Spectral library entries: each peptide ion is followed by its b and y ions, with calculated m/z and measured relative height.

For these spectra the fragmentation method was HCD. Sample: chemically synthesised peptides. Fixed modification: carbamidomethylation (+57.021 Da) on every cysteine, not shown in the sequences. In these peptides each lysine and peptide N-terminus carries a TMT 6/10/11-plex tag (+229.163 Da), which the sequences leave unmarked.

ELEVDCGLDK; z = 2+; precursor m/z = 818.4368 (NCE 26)
pico m/z 359.21, int. 38 "b(1)+"
pico m/z 376.28, int. 100 "y(1)+"
pico m/z 472.30, int. 25 "b(2)+"
pico m/z 491.30, int. 17 "y(2)+"
pico m/z 601.34, int. 43 "b(3)+"
pico m/z 604.39, int. 5 "y(3)+"
pico m/z 661.41, int. 11 "y(4)+"
pico m/z 700.41, int. 32 "b(4)+"
pico m/z 815.43, int. 95 "b(5)+"
pico m/z 821.44, int. 78 "y(5)+"
pico m/z 936.47, int. 38 "y(6)+"
pico m/z 975.47, int. 7 "b(6)+"
pico m/z 1032.49, int. 6 "b(7)+"
pico m/z 1035.53, int. 30 "y(7)+"
pico m/z 1145.57, int. 8 "b(8)+"
pico m/z 1164.58, int. 25 "y(8)+"
pico m/z 1260.60, int. 79 "b(9)+"
pico m/z 1277.66, int. 26 "y(9)+"

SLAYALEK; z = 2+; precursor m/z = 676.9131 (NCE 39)
pico m/z 317.20, int. 80 "b(1)+"
pico m/z 376.28, int. 80 "y(1)+"
pico m/z 430.29, int. 74 "b(2)+"
pico m/z 462.27, int. 1 "y(6)++"
pico m/z 501.32, int. 100 "b(3)+"
pico m/z 505.32, int. 47 "y(2)+"
pico m/z 618.40, int. 46 "y(3)+"
pico m/z 664.39, int. 68 "b(4)+"
pico m/z 689.44, int. 55 "y(4)+"
pico m/z 735.42, int. 68 "b(5)+"
pico m/z 848.51, int. 30 "b(6)+"
pico m/z 852.50, int. 40 "y(5)+"
pico m/z 923.54, int. 30 "y(6)+"
pico m/z 977.55, int. 21 "b(7)+"
pico m/z 1036.62, int. 14 "y(7)+"

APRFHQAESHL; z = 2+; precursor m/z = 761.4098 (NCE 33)
pico m/z 269.16, int. 40 "y(2)+"
pico m/z 301.21, int. 20 "b(1)+"
pico m/z 356.19, int. 29 "y(3)+"
pico m/z 485.24, int. 7 "y(4)+"
pico m/z 519.30, int. 7 "b(7)++"
pico m/z 556.27, int. 12 "y(5)+"
pico m/z 583.82, int. 32 "b(8)++"
pico m/z 627.33, int. 22 "b(9)++"
pico m/z 695.86, int. 100 "b(10)++"
pico m/z 821.39, int. 8 "y(7)+"
pico m/z 838.49, int. 6 "b(5)+"
pico m/z 966.55, int. 9 "b(6)+"
pico m/z 1166.63, int. 25 "b(8)+"
pico m/z 1221.61, int. 18 "y(10)+"
pico m/z 1253.66, int. 15 "b(9)+"

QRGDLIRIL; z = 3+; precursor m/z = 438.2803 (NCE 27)
pico m/z 132.10, int. 8 "y(1)+"
pico m/z 245.19, int. 4 "y(2)+"
pico m/z 257.67, int. 14 "b(2)++"
pico m/z 286.18, int. 3 "b(3)++"
pico m/z 314.23, int. 2 "y(5)++"
pico m/z 343.69, int. 100 "b(4)++"
pico m/z 358.23, int. 4 "b(1)+"
pico m/z 400.23, int. 22 "b(5)++"
pico m/z 456.78, int. 7 "b(6)++"
pico m/z 514.37, int. 25 "y(4)+"
pico m/z 534.83, int. 2 "b(7)++"
pico m/z 627.46, int. 42 "y(5)+"
pico m/z 742.48, int. 2 "y(6)+"
pico m/z 799.50, int. 7 "y(7)+"

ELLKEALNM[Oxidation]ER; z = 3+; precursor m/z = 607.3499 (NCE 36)
pico m/z 175.12, int. 67 "y(1)+"
pico m/z 304.16, int. 11 "y(2)+"
pico m/z 359.21, int. 33 "b(1)+"
pico m/z 471.82, int. 22 "b(4)++"
pico m/z 472.30, int. 22 "b(2)+"
pico m/z 536.34, int. 67 "b(5)++"
pico m/z 571.86, int. 100 "b(6)++"
pico m/z 585.38, int. 22 "b(3)+"
pico m/z 628.40, int. 78 "b(7)++"
pico m/z 685.43, int. 89 "b(8)++"
pico m/z 731.42, int. 11 "y(10)++"
pico m/z 823.47, int. 22 "b(10)++"

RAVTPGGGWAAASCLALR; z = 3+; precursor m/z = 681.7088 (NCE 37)
pico m/z 175.12, int. 45 "y(1)+"
pico m/z 193.64, int. 5 "b(1)++"
pico m/z 229.16, int. 5 "b(2)++"
pico m/z 278.69, int. 3 "b(3)++"
pico m/z 288.20, int. 9 "y(2)+"
pico m/z 316.68, int. 4 "y(5)++"
pico m/z 329.22, int. 11 "b(4)++"
pico m/z 359.24, int. 18 "y(3)+"
pico m/z 360.20, int. 2 "y(6)++"
pico m/z 377.74, int. 1 "b(5)++"
pico m/z 386.27, int. 6 "b(1)+"
pico m/z 395.72, int. 3 "y(7)++"
pico m/z 406.25, int. 9 "b(6)++"
pico m/z 434.76, int. 15 "b(7)++"
pico m/z 457.31, int. 3 "b(2)+"
pico m/z 463.27, int. 58 "b(8)++"
pico m/z 472.32, int. 17 "y(4)+"
pico m/z 556.31, int. 98 "b(9)++"
pico m/z 591.83, int. 100 "b(10)++"
pico m/z 627.35, int. 50 "b(11)++"
pico m/z 632.35, int. 24 "y(5)+"
pico m/z 657.42, int. 13 "b(4)+"
pico m/z 662.87, int. 20 "b(12)++"
pico m/z 706.39, int. 9 "b(13)++"
pico m/z 719.39, int. 61 "y(6)+"
pico m/z 786.40, int. 7 "b(14)++"
pico m/z 790.42, int. 73 "y(7)+"
pico m/z 811.50, int. 5 "b(6)+"
pico m/z 842.94, int. 3 "b(15)++"
pico m/z 861.46, int. 94 "y(8)+"
pico m/z 868.52, int. 8 "b(7)+"
pico m/z 878.46, int. 3 "b(16)++"
pico m/z 925.54, int. 50 "b(8)+"
pico m/z 932.50, int. 66 "y(9)+"
pico m/z 935.00, int. 2 "b(17)++"
pico m/z 1111.62, int. 7 "b(9)+"
pico m/z 1118.58, int. 5 "y(10)+"
pico m/z 1175.60, int. 3 "y(11)+"
pico m/z 1182.66, int. 3 "b(10)+"
pico m/z 1232.62, int. 3 "y(12)+"
pico m/z 1289.64, int. 4 "y(13)+"
pico m/z 1386.69, int. 6 "y(14)+"

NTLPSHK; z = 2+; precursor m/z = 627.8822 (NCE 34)
pico m/z 344.21, int. 18 "b(1)+"
pico m/z 349.21, int. 3 "y(4)++"
pico m/z 376.28, int. 36 "y(1)+"
pico m/z 405.76, int. 1 "y(5)++"
pico m/z 445.26, int. 36 "b(2)+"
pico m/z 456.28, int. 2 "y(6)++"
pico m/z 513.33, int. 11 "y(2)+"
pico m/z 558.34, int. 67 "b(3)+"
pico m/z 600.37, int. 7 "y(3)+"
pico m/z 655.40, int. 1 "b(4)+"
pico m/z 697.42, int. 100 "y(4)+"
pico m/z 742.43, int. 6 "b(5)+"
pico m/z 810.50, int. 12 "y(5)+"
pico m/z 879.49, int. 8 "b(6)+"
pico m/z 911.55, int. 9 "y(6)+"

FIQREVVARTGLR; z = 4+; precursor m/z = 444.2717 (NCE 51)
pico m/z 175.12, int. 100 "y(1)+"
pico m/z 288.20, int. 7 "y(2)+"
pico m/z 337.21, int. 6 "y(6)++"
pico m/z 345.22, int. 29 "y(3)+"
pico m/z 377.24, int. 94 "b(1)+"
pico m/z 386.74, int. 9 "y(7)++"
pico m/z 387.74, int. 24 "b(4)++"
pico m/z 436.28, int. 7 "y(8)++"
pico m/z 446.27, int. 36 "y(4)+"
pico m/z 452.27, int. 30 "b(5)++"
pico m/z 490.32, int. 40 "b(2)+"
pico m/z 500.80, int. 6 "y(9)++"
pico m/z 501.80, int. 9 "b(6)++"
pico m/z 551.33, int. 5 "b(7)++"
pico m/z 586.85, int. 4 "b(8)++"
pico m/z 618.38, int. 15 "b(3)+"

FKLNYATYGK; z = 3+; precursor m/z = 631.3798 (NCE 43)
pico m/z 367.75, int. 35 "b(2)++"
pico m/z 376.28, int. 47 "y(1)+"
pico m/z 377.24, int. 33 "b(1)+"
pico m/z 424.29, int. 22 "b(3)++"
pico m/z 433.30, int. 97 "y(2)+"
pico m/z 481.32, int. 100 "b(4)++"
pico m/z 562.85, int. 36 "b(5)++"
pico m/z 596.36, int. 49 "y(3)+"
pico m/z 598.37, int. 28 "b(6)++"
pico m/z 648.89, int. 9 "b(7)++"
pico m/z 697.41, int. 43 "y(4)+"
pico m/z 734.50, int. 13 "b(2)+"
pico m/z 768.45, int. 30 "y(5)+"
pico m/z 847.58, int. 4 "b(3)+"
pico m/z 931.51, int. 9 "y(6)+"
pico m/z 961.62, int. 11 "b(4)+"
pico m/z 1045.55, int. 5 "y(7)+"
pico m/z 1124.69, int. 3 "b(5)+"
pico m/z 1158.64, int. 3 "y(8)+"
pico m/z 1195.72, int. 3 "b(6)+"

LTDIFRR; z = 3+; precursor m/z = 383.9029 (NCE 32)
pico m/z 175.12, int. 27 "y(1)+"
pico m/z 239.65, int. 5 "y(3)++"
pico m/z 296.19, int. 99 "y(4)++"
pico m/z 331.22, int. 2 "y(2)+"
pico m/z 343.25, int. 13 "b(1)+"
pico m/z 353.70, int. 2 "y(5)++"
pico m/z 404.23, int. 7 "y(6)++"
pico m/z 444.30, int. 11 "b(2)+"
pico m/z 478.29, int. 8 "y(3)+"
pico m/z 559.33, int. 100 "b(3)+"
pico m/z 591.37, int. 2 "y(4)+"
pico m/z 672.41, int. 7 "b(4)+"
pico m/z 706.40, int. 1 "y(5)+"
pico m/z 807.45, int. 2 "y(6)+"
pico m/z 819.48, int. 3 "b(5)+"

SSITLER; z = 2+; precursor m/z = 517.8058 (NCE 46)
pico m/z 175.12, int. 100 "y(1)+"
pico m/z 304.16, int. 7 "y(2)+"
pico m/z 317.20, int. 17 "b(1)+"
pico m/z 404.23, int. 58 "b(2)+"
pico m/z 417.25, int. 6 "y(3)+"
pico m/z 517.32, int. 53 "b(3)+"
pico m/z 618.37, int. 57 "b(4)+"
pico m/z 631.38, int. 4 "y(5)+"
pico m/z 718.41, int. 7 "y(6)+"
pico m/z 731.45, int. 6 "b(5)+"

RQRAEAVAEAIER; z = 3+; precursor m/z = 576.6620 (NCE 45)
pico m/z 175.12, int. 100 "y(1)+"
pico m/z 193.64, int. 2 "b(1)++"
pico m/z 304.16, int. 6 "y(2)+"
pico m/z 335.72, int. 5 "b(3)++"
pico m/z 371.24, int. 2 "b(4)++"
pico m/z 386.27, int. 4 "b(1)+"
pico m/z 417.25, int. 4 "y(3)+"
pico m/z 435.76, int. 12 "b(5)++"
pico m/z 471.28, int. 6 "b(6)++"
pico m/z 488.28, int. 25 "y(4)+"
pico m/z 514.33, int. 5 "b(2)+"
pico m/z 520.81, int. 7 "b(7)++"
pico m/z 556.33, int. 12 "b(8)++"
pico m/z 617.33, int. 10 "y(5)+"
pico m/z 620.85, int. 46 "b(9)++"
pico m/z 656.37, int. 17 "b(10)++"
pico m/z 671.86, int. 3 "y(12)++"
pico m/z 688.36, int. 20 "y(6)+"
pico m/z 712.91, int. 2 "b(11)++"
pico m/z 787.43, int. 13 "y(7)+"
pico m/z 858.47, int. 11 "y(8)+"
pico m/z 987.51, int. 4 "y(9)+"
pico m/z 1058.55, int. 6 "y(10)+"

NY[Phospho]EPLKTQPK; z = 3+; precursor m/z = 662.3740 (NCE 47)
pico m/z 237.17, int. 1 "y(2)++"
pico m/z 344.21, int. 40 "b(1)+"
pico m/z 376.28, int. 31 "y(1)+"
pico m/z 473.33, int. 100 "y(2)+"
pico m/z 530.35, int. 5 "y(5)++"
pico m/z 587.24, int. 20 "b(2)+"
pico m/z 601.39, int. 6 "y(3)+"
pico m/z 635.42, int. 10 "y(7)++"
pico m/z 642.34, int. 3 "b(6)++"
pico m/z 702.43, int. 15 "y(4)+"
pico m/z 716.29, int. 34 "b(3)+"
pico m/z 813.34, int. 9 "b(4)+"
pico m/z 926.42, int. 8 "b(5)+"